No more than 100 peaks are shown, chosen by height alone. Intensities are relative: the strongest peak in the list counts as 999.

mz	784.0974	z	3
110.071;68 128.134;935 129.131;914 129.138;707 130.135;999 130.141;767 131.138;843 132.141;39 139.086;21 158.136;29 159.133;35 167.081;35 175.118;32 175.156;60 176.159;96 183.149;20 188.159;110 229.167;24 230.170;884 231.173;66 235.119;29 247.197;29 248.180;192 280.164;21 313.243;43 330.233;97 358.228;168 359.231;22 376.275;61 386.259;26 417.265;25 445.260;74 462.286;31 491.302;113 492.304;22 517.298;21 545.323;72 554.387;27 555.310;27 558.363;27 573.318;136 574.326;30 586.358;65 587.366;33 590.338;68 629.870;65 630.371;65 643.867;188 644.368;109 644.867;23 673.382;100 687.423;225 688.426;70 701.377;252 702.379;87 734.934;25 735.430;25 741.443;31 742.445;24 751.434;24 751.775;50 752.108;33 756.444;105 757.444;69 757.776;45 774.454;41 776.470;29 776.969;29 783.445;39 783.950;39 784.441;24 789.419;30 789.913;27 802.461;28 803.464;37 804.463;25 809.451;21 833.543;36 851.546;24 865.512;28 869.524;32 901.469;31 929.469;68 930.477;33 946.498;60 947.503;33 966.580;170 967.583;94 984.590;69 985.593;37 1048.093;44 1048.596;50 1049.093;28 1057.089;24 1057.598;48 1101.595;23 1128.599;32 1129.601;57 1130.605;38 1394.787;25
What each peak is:
128.134  reporter ion
129.131  reporter ion
129.138  reporter ion
130.135  reporter ion
130.141  reporter ion
131.138  reporter ion
132.141  reporter ion isotope
230.170  intact tag
231.173  intact tag isotope
330.233  a1
358.228  b1
359.231  b1 isotope
417.265  a2
445.260  b2
491.302  y2
492.304  y2 isotope
545.323  a3
554.387  internal PVK(tmt)
555.310  b3-H2O
573.318  b3
574.326  b3 isotope
586.358  internal PMK(tmt)
587.366  internal PMK(tmt) isotope
643.867  b7++
644.368  b7++ isotope
644.867  b7++ 2nd isotope
673.382  a4
687.423  y4
688.426  y4 isotope
701.377  b4
702.379  b4 isotope
751.434  parent-H3PO4+++
751.775  parent-H3PO4+++ isotope
752.108  parent-H3PO4+++ 2nd isotope
756.444  y5-H3PO4
757.444  y5-H3PO4 isotope
776.470  y10-H3PO4++
776.969  y10-H3PO4++ isotope
869.524  y6-H3PO4
901.469  a6
929.469  b6
930.477  b6 isotope
966.580  y7-H3PO4
967.583  y7-H3PO4 isotope
Possible sequences:
* (tmt)-QSQQPMK(tmt)PIS(ph)PVK(tmt)D | confident, 99%
Chemical formula: C92[13C]12H176N22[15N]3O31PS; Monoisotopic mass: 2349.2736 Da; Explained intensity: 79%; Bonds covered: 8 of 13

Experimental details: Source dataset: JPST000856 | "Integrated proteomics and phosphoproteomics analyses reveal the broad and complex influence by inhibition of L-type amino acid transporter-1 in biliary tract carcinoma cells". Sample origin: Homo sapiens. Conditions of this sample: strain: KKU-213; material: biliary tract cancer cells; extract: IMAC phosphopeptide enrichment. Enzymatic digestion was performed using trypsin. Note that the instrument was Q Exactive.